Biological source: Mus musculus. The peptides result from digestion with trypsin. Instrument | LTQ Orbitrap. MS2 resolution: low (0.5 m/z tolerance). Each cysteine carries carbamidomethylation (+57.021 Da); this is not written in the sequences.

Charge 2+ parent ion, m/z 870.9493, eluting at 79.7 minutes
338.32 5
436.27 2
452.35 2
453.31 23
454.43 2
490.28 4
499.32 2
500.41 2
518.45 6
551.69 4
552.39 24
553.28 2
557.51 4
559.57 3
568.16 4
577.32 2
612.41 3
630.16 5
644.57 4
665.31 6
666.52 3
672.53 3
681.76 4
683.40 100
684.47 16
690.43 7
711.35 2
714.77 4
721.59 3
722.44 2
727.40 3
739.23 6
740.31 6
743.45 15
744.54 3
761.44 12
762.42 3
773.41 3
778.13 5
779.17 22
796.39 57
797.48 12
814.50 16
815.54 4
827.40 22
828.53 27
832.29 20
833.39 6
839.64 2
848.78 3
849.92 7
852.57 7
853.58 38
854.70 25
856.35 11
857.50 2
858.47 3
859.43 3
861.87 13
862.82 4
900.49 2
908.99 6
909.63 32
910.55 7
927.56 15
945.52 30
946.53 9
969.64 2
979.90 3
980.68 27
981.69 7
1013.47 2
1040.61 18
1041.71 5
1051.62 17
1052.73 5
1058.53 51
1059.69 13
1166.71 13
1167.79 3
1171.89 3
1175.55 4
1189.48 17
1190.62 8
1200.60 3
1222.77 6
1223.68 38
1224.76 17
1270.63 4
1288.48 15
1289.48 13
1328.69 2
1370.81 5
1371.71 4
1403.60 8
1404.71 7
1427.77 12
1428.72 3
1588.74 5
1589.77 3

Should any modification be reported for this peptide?
Yes - a heavy SILAC label on K17.

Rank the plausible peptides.
IAEGFGDAALIMVDNAK(+6)
ID confidence: 0.99

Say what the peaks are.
[(338.32, "y3 +NAK(+6)"), (453.31, "y4 +D"), (552.39, "y5 +V"), (683.40, "y6 +M"), (796.39, "y7 +I"), (909.63, "y8 +L"), (980.68, "y9 +A"), (1051.62, "y10 +A"), (1166.71, "y11 +D"), (1223.68, "y12 +G"), (1370.81, "y13 +F"), (1427.77, "y14 +G"), (779.17, "y15++ +E"), (518.45, "b5"), (690.43, "b7 +GD"), (761.44, "b8 +A"), (832.29, "b9 +A"), (945.52, "b10 +L"), (1058.53, "b11 +I"), (1189.48, "b12 +M"), (1288.48, "b13 +V"), (1403.60, "b14 +D"), (1588.74, "b16 +NA"), (436.27, "y4-NH3"), (665.31, "y6-H2O"), (500.41, "b5-H2O"), (743.45, "b8-H2O"), (927.56, "b10-H2O"), (1040.61, "b11-H2O"), (1270.63, "b13-H2O"), (490.28, "a5"), (814.50, "b9-H2O or y16++"), (861.87, "precursor-H2O++"), (454.43, "y4 isotope"), (553.28, "y5 isotope"), (684.47, "y6 isotope"), (744.54, "b8-H2O isotope"), (762.42, "b8 isotope"), (797.48, "y7 isotope"), (833.39, "b9 isotope"), (910.55, "y8 isotope"), (946.53, "b10 isotope"), (981.69, "y9 isotope"), (1041.71, "b11-H2O isotope"), (1052.73, "y10 isotope"), (1059.69, "b11 isotope"), (1167.79, "y11 isotope"), (1190.62, "b12 isotope"), (1224.76, "y12 isotope"), (1289.48, "b13 isotope"), (1371.71, "y13 isotope"), (1404.71, "b14 isotope"), (1428.72, "y14 isotope"), (1589.77, "b16 isotope")]

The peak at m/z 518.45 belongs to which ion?
The peak at m/z 518.45 is assigned to b5, which represents the first 5 residues (IAEGF), charge 1+.

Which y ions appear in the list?
y3, y4, y5, y6, y7, y8, y9, y10, y11, y12, y13, y14 and y15.